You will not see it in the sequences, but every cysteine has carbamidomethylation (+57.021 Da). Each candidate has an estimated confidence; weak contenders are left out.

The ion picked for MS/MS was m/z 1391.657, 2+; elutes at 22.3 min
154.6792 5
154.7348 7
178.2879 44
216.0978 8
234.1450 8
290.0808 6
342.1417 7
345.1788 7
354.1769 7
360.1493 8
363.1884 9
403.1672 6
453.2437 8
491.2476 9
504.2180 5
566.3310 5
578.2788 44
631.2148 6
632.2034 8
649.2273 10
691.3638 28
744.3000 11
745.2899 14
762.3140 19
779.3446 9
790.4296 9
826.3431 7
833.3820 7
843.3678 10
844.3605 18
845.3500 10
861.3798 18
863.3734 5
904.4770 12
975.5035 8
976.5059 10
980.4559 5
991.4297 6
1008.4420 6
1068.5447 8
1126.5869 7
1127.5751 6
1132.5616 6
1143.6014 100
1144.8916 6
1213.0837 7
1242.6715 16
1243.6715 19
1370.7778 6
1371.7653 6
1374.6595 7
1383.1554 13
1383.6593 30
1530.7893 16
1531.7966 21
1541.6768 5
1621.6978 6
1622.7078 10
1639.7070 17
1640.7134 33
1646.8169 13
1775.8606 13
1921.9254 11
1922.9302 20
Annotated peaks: y2 = 234.1450, y3 = 363.1884, y4 = 491.2476, y5 = 578.2788, y6 = 691.3638, y7 = 790.4296, y8 = 904.4770, y9 = 975.5035, y11 = 1143.6014, y12 = 1242.6715, y13 = 1370.7778, y14 = 1530.7893, y17 = 1921.9254, b4 = 360.1493, b6 = 649.2273, b7 = 762.3140, b8 = 861.3798, b9 = 1008.4420, b14 = 1639.7070, y3-H2O = 345.1788, y11-NH3 = 1126.5869, b4-H2O = 342.1417, b6-H2O = 631.2148, b6-NH3 = 632.2034, b7-H2O = 744.3000, b7-NH3 = 745.2899, b8-H2O = 843.3678, b8-NH3 = 844.3605, b9-NH3 = 991.4297, b14-H2O = 1621.6978, b14-NH3 = 1622.7078, a8 = 833.3820, a9 = 980.4559, parent-NH3 2+ = 1383.1554, int. NT = 216.0978, int. CE = 290.0808, int. PAAN = 354.1769, int. CEL = 403.1672, int. PAANV = 453.2437, int. PAANVL = 566.3310, y12 isotope = 1243.6715, parent-NH3 2+ isotope = 1383.6593, y14 isotope = 1531.7966, b14 isotope = 1640.7134, y17 isotope = 1922.9302
Ranking:
1. GSNTCELVFEDCKVPAANVLSQESK, 0.99
Chemical formula: C116H188N32O43S2 | Calculated mass: 2781.2949 Da | Intensity explained: 78% | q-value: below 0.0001 | Stretches of unproven order: G1-T4, C5-E6, E10-D11, P15-A16, S24-K25

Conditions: In terms of species, the sample is from Mus musculus. Recorded for this sample: material: chromatoid body from testis; genotype: Smg6 germ-cell conditional knockout (Ngn3-Cre); extract: DDX4 immunoprecipitation (chromatoid body isolation). The protein sample was treated with trypsin for digestion. The measurements used LTQ Orbitrap Elite as the mass spectrometer and HCD for fragmentation.